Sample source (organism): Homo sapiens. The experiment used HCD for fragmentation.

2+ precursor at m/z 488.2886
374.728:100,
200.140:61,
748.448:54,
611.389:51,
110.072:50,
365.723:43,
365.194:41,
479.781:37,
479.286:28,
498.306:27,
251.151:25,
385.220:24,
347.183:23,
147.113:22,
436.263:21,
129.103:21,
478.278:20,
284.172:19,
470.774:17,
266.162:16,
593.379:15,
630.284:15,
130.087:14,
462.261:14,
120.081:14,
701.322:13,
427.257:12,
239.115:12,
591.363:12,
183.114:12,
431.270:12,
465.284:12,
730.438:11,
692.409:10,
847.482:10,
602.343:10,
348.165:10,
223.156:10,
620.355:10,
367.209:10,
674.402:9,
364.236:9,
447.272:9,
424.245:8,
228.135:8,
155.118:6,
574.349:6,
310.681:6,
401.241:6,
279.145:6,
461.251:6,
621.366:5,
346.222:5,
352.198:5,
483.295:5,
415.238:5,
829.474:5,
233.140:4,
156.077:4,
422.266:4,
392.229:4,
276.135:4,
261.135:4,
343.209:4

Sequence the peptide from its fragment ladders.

The precursor is at m/z 488.2886, its charge is 2+, and its neutral mass is 974.563 Da.

The y-ion series, read from the C-terminus, with a start of 19.018 (water plus a proton):
y1 147.113: +128.095 = K
y2 284.172: +137.059 = H
y3 385.220: +101.048 = T
y4 498.306: +113.086 = L/I
y5 611.389: +113.083 = L/I
y6 748.448: +137.059 = H
Gap between the last y ion and the whole peptide (MH+): 227.12 = tentatively A + R, or L/I + N, or Q + V, order unknown

Take a proton (1.007) as the start and read the b series from the N-terminus:
b2 228.135: +227.128 = tentatively A + R, or L/I + N, or Q + V, order unknown
b3 365.194: +137.059 = H
b4 478.278: +113.084 = L/I
b5 591.363: +113.085 = L/I
b6 692.409: +101.046 = T
b7 829.474: +137.065 = H
Gap between the last b ion and the whole peptide (MH+, less water): 128.09 = K

Together the steps give [227.128 Da]HLLTHK, with each open stretch written as its mass. L is written for L/I.

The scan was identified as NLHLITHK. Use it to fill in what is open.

227.128: NL, 227.127 by calculation
Its calculated mass is 974.566 Da, and the precursor gives 974.563.

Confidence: 0.99
Explained peaks: immonium H (110.072), y1-H2O (129.103), y1-NH3 (130.087), y1 (147.113), a2 (200.140), int LH-CO (223.156), b2 (228.135), int TH (239.115), int LH (251.151), y2-H2O (266.162), y2 (284.172), b3-H2O (347.183), b3-NH3 (348.165), int ITH (352.198), int LHL (364.236), b3 (365.194), y6-H2O(2+) (365.723), y3-H2O (367.209), y6(2+) (374.728), y3 (385.220), b7(2+) (415.238), y7-H2O(2+) (422.266), y7(2+) (431.270), b4-NH3 (461.251), int HLIT (465.284), b4 (478.278), prec-H2O(2+) (479.286), prec-NH3(2+) (479.781), y4 (498.306), b5 (591.363), y5-H2O (593.379), y5 (611.389), b6-H2O (674.402), b6 (692.409), y6-H2O (730.438), y6 (748.448), b7 (829.474)